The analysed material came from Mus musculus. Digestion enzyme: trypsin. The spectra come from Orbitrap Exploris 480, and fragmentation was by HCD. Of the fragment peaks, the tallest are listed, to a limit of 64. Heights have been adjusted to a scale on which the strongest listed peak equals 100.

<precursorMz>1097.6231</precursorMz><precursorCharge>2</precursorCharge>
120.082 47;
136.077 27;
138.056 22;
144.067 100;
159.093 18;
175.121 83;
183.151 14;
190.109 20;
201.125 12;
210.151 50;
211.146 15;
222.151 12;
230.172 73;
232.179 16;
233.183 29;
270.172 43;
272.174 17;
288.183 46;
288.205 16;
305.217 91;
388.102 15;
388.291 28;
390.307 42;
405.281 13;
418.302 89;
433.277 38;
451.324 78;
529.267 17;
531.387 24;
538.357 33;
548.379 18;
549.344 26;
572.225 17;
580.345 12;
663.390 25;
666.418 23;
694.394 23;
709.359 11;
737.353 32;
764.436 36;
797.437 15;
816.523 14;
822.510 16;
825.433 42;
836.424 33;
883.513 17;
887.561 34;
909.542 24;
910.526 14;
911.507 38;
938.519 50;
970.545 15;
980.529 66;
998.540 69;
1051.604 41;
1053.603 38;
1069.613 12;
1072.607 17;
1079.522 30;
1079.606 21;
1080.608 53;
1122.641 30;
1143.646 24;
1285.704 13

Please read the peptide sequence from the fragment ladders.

Precursor record: m/z 1097.6231 | charge 2+ | neutral mass 2193.232 Da.

y ions read from the C-terminal end; the starting point is water plus a proton (19.018):
y1 451.324: +432.306 = K(+304.21)
y2 538.357: +87.033 = S
y3 666.418: +128.061 = Q
y? 822.510: +156.092 = tentatively R, or G + V, order unknown
y? 909.542: +87.032 = S
y? 1072.607: +163.065 = Y
y? 1143.646: +71.039 = A
Interval from the last y ion to the full peptide (MH+): 1050.59 = an open gap

For the b series, read from the N-terminus and start from a proton (1.007):
b1 433.277: +432.270 = Q with the terminal +304.21
b2 580.345: +147.068 = F
b? 694.394: +114.049 = perhaps N, or G + G
b? 825.433: +131.039 = M
b? 938.519: +113.086 = L/I
b? 1051.604: +113.085 = L/I
b? 1122.641: +71.037 = A
b? 1285.704: +163.063 = Y

What the steps support is [TMTpro]-QF{114.049}MLLAYS{156.092}QSK[TMTpro]; they leave the rest open. Mass does not tell L from I, so L stands for either.

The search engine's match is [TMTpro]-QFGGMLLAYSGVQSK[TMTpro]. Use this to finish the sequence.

114.049: GG, 114.043 by calculation
156.092: GV, 156.090 by calculation
The whole peptide comes to 2193.211 Da, against 2193.232 measured.

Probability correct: 99%
Fragment annotation: 120.082 imm F | 136.077 imm Y | 305.217 intact tag | 405.281 a1 | 433.277 b1 | 451.324 y1 | 538.357 y2 | 580.345 b2 | 666.418 y3 | 694.394 b4 | 797.437 a5 | 822.510 y5 | 825.433 b5 | 909.542 y6 | 910.526 a6 | 938.519 b6 | 1051.604 b7 | 1072.607 y7 | 1122.641 b8 | 1143.646 y8 | 1285.704 b9